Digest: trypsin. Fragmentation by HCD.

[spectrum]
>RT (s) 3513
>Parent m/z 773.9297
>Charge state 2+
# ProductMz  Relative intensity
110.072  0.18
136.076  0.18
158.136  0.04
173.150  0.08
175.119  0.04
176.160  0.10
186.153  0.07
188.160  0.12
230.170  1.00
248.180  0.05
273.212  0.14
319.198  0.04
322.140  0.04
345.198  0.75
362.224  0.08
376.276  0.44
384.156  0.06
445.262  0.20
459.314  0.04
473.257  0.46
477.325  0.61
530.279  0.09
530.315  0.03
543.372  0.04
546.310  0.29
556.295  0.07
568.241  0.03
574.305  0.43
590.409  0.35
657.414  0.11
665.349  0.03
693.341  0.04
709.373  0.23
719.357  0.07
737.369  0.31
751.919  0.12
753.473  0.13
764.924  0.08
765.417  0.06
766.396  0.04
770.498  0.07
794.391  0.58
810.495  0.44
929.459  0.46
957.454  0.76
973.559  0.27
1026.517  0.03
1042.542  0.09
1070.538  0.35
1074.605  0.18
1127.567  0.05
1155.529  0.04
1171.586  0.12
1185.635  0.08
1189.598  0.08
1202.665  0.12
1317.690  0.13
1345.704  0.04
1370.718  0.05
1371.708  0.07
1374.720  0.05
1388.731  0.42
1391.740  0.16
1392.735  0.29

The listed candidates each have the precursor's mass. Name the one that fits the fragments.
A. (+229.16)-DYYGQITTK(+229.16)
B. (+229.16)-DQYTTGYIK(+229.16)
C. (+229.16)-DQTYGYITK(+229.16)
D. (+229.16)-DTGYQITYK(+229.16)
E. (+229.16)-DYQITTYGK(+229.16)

C; (+229.16)-DQTYGYITK(+229.16). The matched b and y ions number 6 for A, 8 for B, 16 for C, 6 for D and 4 for E.

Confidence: 0.99
Peak annotations: Imm-Y at 136.076, whole tag at 230.170, int TYG at 322.140, b1+ at 345.198, y1+ at 376.276, int YGY at 384.156, a2+ at 445.262, y2-H2O+ at 459.314, b2+ at 473.257, y2+ at 477.325, a3+ at 546.310, b3-H2O+ at 556.295, b3+ at 574.305, y3+ at 590.409, a4+ at 709.373, b4-H2O+ at 719.357, b4+ at 737.369, y4+ at 753.473, parent-H2O++ at 764.924, parent-NH3++ at 765.417, a5+ at 766.396, b5+ at 794.391, y5+ at 810.495, a6+ at 929.459, b6+ at 957.454, y6+ at 973.559, a7+ at 1042.542, b7+ at 1070.538, y7+ at 1074.605, b8+ at 1171.586, y8-NH3+ at 1185.635, y8+ at 1202.665